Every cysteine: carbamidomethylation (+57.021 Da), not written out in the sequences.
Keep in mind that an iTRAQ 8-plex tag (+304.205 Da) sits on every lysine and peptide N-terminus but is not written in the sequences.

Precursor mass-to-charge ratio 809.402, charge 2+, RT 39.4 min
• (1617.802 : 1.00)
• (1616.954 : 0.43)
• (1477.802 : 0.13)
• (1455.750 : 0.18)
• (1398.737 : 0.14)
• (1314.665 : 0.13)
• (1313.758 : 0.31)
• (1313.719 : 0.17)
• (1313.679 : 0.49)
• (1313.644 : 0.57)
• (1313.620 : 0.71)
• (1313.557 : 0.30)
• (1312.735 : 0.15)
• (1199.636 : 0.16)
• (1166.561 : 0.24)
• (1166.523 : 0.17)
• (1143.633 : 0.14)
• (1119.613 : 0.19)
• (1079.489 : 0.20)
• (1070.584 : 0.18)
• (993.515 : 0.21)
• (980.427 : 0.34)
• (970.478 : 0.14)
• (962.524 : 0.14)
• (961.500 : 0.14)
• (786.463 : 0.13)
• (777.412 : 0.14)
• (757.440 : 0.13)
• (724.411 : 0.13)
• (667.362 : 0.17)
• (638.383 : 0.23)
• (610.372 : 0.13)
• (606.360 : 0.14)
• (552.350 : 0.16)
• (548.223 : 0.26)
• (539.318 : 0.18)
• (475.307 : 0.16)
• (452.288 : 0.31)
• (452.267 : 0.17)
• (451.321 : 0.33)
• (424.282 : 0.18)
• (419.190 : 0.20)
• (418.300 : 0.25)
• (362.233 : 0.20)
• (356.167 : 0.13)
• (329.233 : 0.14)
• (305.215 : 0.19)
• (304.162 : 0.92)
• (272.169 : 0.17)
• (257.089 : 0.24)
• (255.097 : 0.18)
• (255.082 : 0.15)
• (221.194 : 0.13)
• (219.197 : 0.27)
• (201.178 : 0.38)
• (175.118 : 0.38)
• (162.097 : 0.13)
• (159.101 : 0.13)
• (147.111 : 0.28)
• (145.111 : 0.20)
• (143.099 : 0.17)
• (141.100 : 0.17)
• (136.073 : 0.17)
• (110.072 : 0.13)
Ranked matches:
1) FSVFGIDEDER [firm, 99%]
Modifications: only the fixed ones; Calculated monoisotopic mass: 1616.7989 Da; Share of listed intensity explained: 33%; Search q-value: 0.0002; Protein match: C2 domain-containing protein (SYT12, A0ABI7Z7X8); Protein's organism: Felis catus; Precursor neutral mass: 1616.789 Da
Ions assigned: y1 (175.118), y2 (304.162), cleaved tag (305.215), y3 (419.190), a1 (424.282), b1 (452.288), b2 (539.318), y4 (548.223), b3 (638.383), y8 (980.427), b7 (1070.584), y9 (1079.489), y10 (1166.523), b8 (1199.636), b9 (1314.665), parent (1617.802)

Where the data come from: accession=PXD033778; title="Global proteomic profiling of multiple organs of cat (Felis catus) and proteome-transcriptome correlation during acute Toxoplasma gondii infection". This one is from Felis catus. Sample conditions: time: 7 days post-infection. The protein sample was treated with trypsin for digestion. Analysis was carried out on TripleTOF 5600.